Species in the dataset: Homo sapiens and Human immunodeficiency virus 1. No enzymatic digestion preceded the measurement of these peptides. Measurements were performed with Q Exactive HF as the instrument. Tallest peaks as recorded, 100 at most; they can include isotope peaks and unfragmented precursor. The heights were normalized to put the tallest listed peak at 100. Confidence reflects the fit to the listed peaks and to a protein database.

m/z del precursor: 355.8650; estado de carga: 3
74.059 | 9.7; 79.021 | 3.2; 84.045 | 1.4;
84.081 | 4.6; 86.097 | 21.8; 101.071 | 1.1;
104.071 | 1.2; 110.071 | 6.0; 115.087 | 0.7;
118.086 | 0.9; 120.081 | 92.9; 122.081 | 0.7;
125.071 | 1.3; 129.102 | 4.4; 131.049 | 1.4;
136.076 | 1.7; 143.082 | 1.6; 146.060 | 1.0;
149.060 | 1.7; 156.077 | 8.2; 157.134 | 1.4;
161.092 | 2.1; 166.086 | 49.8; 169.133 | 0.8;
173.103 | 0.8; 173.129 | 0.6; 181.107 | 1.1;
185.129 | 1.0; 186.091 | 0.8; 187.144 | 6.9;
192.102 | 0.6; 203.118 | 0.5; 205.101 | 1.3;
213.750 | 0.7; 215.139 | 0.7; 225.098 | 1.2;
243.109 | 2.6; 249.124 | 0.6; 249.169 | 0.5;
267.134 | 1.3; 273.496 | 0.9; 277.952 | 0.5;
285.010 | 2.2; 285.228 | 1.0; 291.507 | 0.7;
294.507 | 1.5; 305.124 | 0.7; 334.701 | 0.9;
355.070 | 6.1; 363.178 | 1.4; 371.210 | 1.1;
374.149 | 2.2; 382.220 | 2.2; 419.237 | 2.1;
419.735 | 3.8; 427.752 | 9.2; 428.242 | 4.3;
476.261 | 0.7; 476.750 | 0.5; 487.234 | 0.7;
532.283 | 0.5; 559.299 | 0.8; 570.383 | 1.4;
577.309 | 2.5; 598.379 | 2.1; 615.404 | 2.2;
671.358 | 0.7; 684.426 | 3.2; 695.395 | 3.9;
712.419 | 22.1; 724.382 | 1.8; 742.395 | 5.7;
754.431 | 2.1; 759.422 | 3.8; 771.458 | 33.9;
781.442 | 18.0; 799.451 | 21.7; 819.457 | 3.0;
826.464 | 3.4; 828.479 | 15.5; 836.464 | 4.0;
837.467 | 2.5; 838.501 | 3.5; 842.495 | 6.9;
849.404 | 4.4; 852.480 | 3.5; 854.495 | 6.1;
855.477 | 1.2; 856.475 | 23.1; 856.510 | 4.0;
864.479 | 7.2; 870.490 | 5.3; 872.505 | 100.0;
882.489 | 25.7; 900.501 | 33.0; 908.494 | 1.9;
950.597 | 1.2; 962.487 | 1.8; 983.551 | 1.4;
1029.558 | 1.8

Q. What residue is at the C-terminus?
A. The residue is phenylalanine (F).

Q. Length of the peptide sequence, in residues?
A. Residues: 9.

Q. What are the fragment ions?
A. 166.09 -> y1 +F, 267.13 -> y2 +T, 476.75 -> y8^2, 185.13 -> b2 +LA, 249.17 -> b4^2 +RR, 598.38 -> b5 +T, 712.42 -> b6 +N, 799.45 -> b7 +S, 900.50 -> b8 +T, 249.12 -> y2-H2O, 695.40 -> b6-NH3, 781.44 -> b7-H2O, 882.49 -> b8-H2O, 157.13 -> a2, 570.38 -> a5, 684.43 -> a6, 771.46 -> a7, 872.51 -> a8, 74.06 -> T immonium, 86.10 -> L/I immonium, 120.08 -> F immonium

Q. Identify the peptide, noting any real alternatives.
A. LARRTNSTF, probability 99%

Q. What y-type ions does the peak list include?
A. y1, y2 and y8.

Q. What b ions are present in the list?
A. b2, b4, b5, b6, b7 and b8.